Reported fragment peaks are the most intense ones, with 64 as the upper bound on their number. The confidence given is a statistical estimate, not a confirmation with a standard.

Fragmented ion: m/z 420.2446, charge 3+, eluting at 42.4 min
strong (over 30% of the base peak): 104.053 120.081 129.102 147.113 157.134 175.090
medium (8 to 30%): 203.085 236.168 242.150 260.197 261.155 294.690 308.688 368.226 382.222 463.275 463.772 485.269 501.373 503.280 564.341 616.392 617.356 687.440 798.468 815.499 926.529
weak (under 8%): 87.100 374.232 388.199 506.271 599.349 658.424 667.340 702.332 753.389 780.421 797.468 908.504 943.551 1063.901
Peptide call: MAIQQADKLLK
Match probability: 99%
Other candidates: none
Mods: none
Molecular formula: C55H99N15O16S
Calculated mass: 1257.7115 Da
Matched intensity: 61%
From protein: N-alpha-acetyltransferase 25, NatB auxiliary subunit (Naa25, Q8BWZ3)
Residues: 29-39
Protein's organism: Mus musculus
Observed mass: 1257.712 Da
Stretches of unproven order: K8-L9
Identified fragments: 104.053 (imm M), 129.102 (y1-H2O), 147.113 (y1), 175.090 (a2), 203.085 (b2), 242.150 (internal-IQ), 260.197 (y2), 463.275 (y8-H2O++), 463.772 (y8-NH3++), 501.373 (y4), 564.341 (y10++), 616.392 (y5), 687.440 (y6), 798.468 (y7-NH3), 815.499 (y7), 926.529 (y8-NH3), 943.551 (y8)

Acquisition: The sample was obtained from Mus musculus. Recorded for this sample: material: nuclear extract; extract: GFP-trap immunoprecipitate. Proteolysis: trypsin. Fragmentation: HCD; instrument: Q Exactive HF-X.